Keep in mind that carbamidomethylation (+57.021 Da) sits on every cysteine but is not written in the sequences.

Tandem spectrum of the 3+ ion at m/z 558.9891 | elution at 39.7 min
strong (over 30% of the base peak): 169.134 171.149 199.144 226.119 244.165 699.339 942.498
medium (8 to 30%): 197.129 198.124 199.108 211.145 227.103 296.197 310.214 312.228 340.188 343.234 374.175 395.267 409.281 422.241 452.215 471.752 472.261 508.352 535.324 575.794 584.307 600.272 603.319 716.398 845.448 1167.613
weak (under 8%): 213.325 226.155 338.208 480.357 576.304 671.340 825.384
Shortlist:
#1 VVLPVPQPEIMEVPK: 0.99
Modified residues: none
Elemental formula: C78H131N17O21S
Calculated mass: 1673.9426 Da
Mass error: +1.7 ppm
Cleavages seen: 10 of 14
Source protein: Beta-casein (CSN2, P05814)
Position in protein: 89-103
Taxon: Homo sapiens
Ions assigned:
y8 942.498
int(PQ) 226.119
b2 199.144
a2 171.149
y2 244.165
int(PV-CO) 169.134
int(PEIMEV) 699.339
y8++ 471.752
int(PEIME) 600.272
b4 409.281
int(PE) 227.103
b5 508.352
y6 716.398
int(VLP) 310.214
b3 312.228
int(PV) 197.129
y5 603.319
y10++ 584.307
int(PQ-CO) 198.124
y10 1167.613
int(LP) 211.145
int(PEI) 340.188
y3 343.234
int(PQPE) 452.215
y7 845.448
int(PVPQ) 422.241
int(PE-CO) 199.108
y10-NH3++ 575.794
int(EIM) 374.175
a5 480.357
y2-H2O 226.155

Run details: Sample species: Homo sapiens. The study asks whether peptides from dietary cow's milk proteins pass into human breast milk. Breast milk from mothers drinking a cup of bovine milk daily was compared, in blinded assays, with milk from mothers on a strict dairy-free diet, using LC-MS/MS peptide identification alongside Western blot and ELISA. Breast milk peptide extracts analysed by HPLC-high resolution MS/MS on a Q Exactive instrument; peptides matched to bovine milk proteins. Experimental condition: material: breast milk. Method used for fragmentation: HCD.